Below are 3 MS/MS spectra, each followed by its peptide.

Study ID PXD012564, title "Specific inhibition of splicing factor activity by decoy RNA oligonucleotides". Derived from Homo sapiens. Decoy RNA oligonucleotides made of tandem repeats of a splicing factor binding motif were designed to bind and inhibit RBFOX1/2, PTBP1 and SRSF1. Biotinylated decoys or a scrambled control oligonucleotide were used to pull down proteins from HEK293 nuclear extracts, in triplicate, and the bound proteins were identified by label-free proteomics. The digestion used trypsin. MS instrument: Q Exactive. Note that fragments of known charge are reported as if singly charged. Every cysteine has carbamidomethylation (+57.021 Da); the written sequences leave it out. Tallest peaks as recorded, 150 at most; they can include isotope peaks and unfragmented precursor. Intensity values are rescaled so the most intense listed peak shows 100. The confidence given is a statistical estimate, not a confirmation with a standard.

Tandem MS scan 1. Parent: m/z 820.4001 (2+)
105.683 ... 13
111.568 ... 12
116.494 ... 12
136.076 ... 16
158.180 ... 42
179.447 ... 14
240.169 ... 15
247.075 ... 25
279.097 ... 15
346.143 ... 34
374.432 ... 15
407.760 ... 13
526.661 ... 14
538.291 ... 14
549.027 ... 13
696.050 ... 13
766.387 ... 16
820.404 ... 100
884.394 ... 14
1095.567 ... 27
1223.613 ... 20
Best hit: MDVAQSELDIYLSR
Confidence: probable
Labelled peaks:
136.076 Y immonium
247.075 b2+
346.143 b3+
538.291 y4+
820.404 prec++
1095.567 y9+
1223.613 y10+

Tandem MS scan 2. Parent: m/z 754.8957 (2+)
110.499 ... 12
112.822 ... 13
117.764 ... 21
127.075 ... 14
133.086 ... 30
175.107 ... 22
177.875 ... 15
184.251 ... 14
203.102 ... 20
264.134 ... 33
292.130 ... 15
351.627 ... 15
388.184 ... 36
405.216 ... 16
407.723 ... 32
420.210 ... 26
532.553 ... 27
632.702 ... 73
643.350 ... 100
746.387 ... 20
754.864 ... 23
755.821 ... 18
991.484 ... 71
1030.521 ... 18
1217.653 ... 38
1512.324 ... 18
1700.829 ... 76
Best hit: QYIISEELISEGK
Confidence: probable
Labelled peaks:
264.134 a2+
292.130 b2+
388.184 b3-NH3+
405.216 b3+
420.210 y4+
746.387 prec-NH3++
991.484 y9+
1217.653 y11+

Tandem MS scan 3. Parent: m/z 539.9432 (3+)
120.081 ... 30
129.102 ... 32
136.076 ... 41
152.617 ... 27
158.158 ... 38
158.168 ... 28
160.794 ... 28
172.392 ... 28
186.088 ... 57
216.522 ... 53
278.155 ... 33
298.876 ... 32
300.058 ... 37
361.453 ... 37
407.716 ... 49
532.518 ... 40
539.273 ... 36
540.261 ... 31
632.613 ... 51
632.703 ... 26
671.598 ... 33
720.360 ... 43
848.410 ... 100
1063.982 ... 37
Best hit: GQATDIAIQAEEIMK
Confidence: probable
Labelled peaks:
129.102 y1-H2O+
186.088 b2+
278.155 y2+
720.360 y6+
848.410 y7+